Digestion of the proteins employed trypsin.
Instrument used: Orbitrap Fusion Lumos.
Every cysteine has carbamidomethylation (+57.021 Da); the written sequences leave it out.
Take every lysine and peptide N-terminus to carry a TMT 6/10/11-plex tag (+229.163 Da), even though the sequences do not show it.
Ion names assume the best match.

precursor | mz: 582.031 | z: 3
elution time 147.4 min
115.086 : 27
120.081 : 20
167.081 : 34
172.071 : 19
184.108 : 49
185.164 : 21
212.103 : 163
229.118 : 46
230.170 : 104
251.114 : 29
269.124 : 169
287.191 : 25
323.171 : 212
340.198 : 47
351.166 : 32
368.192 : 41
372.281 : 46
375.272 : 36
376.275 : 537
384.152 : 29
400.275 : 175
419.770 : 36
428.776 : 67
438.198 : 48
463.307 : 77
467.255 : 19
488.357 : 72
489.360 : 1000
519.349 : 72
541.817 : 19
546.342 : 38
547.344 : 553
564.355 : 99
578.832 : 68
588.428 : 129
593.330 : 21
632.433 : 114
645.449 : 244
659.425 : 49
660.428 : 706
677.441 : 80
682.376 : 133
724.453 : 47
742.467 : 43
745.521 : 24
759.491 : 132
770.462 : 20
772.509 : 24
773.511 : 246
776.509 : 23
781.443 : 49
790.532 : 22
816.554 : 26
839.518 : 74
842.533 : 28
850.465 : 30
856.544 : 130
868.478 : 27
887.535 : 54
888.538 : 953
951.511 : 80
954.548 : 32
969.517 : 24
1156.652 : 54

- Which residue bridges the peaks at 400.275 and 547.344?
  Observed difference: 147.069. Matching residue: phenylalanine (F). Residue mass: 147.068.

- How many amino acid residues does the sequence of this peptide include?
  12 amino acid residues.

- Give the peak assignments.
  imm(F) 120.081, NG internal 172.071, PN-CO internal 184.108, PN internal 212.103, ID internal 229.118, intact tag 230.170, PNG internal 269.124, b1 287.191, PNGV internal 368.192, a2 372.281, y1 376.275, DPNG internal 384.152, b2 400.275, y6^2+ 428.776, y2 489.360, a3 519.349, b3 547.344, y3 588.428, a4 632.433, y4 645.449, b4 660.428, y5-NH3 742.467, a5 745.521, y5 759.491, b5 773.511, y6-NH3 839.518, y6 856.544, b6 888.538, y7-NH3 954.548, b9 1156.652

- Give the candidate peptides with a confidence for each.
  GLFIIDPNGVIK [0.99]
Apparently also in the isolation window: FFSAVSTVLTSK, 3+, precursor 582.35. Ions: y2 463.307, y3 564.355, y4 677.441, b4 682.376, y5 776.509, b5 781.443, b6 868.478